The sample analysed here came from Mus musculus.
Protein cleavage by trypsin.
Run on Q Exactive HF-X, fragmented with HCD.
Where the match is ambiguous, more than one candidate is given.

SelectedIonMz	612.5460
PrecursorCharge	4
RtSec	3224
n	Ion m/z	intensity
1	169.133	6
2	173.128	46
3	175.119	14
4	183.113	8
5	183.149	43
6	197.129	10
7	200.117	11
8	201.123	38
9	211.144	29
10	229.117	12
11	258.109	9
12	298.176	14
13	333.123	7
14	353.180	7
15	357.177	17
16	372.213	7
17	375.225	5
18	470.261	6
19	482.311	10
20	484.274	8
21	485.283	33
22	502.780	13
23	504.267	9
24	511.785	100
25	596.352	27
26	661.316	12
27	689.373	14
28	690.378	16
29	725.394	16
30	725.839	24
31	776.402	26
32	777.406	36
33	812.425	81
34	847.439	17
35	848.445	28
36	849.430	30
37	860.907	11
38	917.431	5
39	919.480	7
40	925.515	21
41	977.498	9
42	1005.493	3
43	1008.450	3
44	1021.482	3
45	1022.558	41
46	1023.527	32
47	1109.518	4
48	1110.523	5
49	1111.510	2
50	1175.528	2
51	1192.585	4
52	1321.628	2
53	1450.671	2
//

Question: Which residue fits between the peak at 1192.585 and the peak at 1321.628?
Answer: The interval measures 129.043 and matches glutamate (E), residue mass 129.043.

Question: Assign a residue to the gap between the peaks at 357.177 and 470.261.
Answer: The distance between the peaks is 113.084, which fits the residue mass of leucine or isoleucine (L/I), 113.084.

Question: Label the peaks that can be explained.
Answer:
375.225: y3
504.267: y4
977.498: y8
1192.585: y10
1321.628: y11
661.316: y11++
1450.671: y12
725.839: y12++
860.907: y15++
229.117: b2
357.177: b3
470.261: b4
849.430: b16++
1109.518: b11-NH3
201.123: a2
1110.523: b11-NH3 M+1

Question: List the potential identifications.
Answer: VEQLGAEGNVEESQKVMDEVEK [0.99]
Likely also present: SLPLSEGGPPLR, 2+, precursor 611.84. Ions: y1 175.119, b3 298.176, y4 482.311, y6 596.352, y7 725.394, y8 812.425, y9 925.515, y10 1022.558